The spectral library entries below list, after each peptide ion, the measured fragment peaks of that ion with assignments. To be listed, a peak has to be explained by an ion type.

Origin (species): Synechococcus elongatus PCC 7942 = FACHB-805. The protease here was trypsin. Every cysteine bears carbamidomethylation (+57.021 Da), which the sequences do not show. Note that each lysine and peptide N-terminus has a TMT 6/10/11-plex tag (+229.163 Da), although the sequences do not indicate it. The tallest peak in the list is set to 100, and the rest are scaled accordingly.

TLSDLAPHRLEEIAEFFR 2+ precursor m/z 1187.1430
120.081 27 F immonium
175.119 90 y1
230.170 73 intact tag
303.223 16 a1
331.218 50 b1
444.302 15 b2
469.256 33 y3
602.336 18 b9-NH3²⁺
646.361 82 b4
759.446 33 b5
782.419 21 y6
864.466 48 y14²⁺
911.462 14 y7
1153.593 13 y9
1178.637 42 p-NH3²⁺
1179.133 100 p-NH3²⁺ isotope
1526.778 15 y12-NH3
1527.779 20 y12-NH3 isotope
ID confidence: near certain, 99%

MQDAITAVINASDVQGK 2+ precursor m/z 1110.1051
230.171 100 intact tag
333.216 14 a1
361.211 24 b1
376.276 21 y1
433.298 46 y2
489.270 16 b2
561.357 29 y3
604.297 87 b3
660.425 36 y4
675.334 49 b4
760.423 11 a5
775.454 12 y5
788.418 37 b5
862.483 17 y6
871.455 9 b6-H2O
889.466 25 b6
933.520 14 y7
942.492 13 b7-H2O
960.503 33 b7
1047.564 21 y8
1059.572 31 b8
1101.604 7 p-NH3²⁺
1160.648 19 y9
1172.659 10 b9
1259.717 11 y10
1330.756 9 y11
1431.802 13 y12
1432.806 15 y12 isotope
ID confidence: near certain, 99%